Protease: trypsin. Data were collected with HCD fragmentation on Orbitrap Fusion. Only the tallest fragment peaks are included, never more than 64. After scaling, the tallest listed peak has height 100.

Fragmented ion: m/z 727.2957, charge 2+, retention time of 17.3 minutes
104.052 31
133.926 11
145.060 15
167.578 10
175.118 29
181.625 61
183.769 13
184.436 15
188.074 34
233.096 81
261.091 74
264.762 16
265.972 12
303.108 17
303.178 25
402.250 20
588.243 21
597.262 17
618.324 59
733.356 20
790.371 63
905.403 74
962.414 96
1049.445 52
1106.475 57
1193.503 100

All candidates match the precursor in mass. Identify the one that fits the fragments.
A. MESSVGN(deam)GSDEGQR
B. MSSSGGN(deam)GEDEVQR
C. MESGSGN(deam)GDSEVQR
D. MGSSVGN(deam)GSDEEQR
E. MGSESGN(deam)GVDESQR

Choose C, MESGSGN(deam)GDSEVQR.

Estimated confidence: almost certain
Marked peaks:
m/z 1193.50: y12
m/z 962.41: y9
m/z 233.10: a2
m/z 261.09: b2
m/z 905.40: y8
m/z 790.37: y7
m/z 618.32: y5
m/z 1106.48: y11
m/z 1049.45: y10
m/z 104.05: imm(M)
m/z 175.12: y1
m/z 303.18: y2
m/z 588.24: y12-H2O++
m/z 733.36: y6
m/z 402.25: y3
m/z 597.26: y12++
m/z 145.06: int SG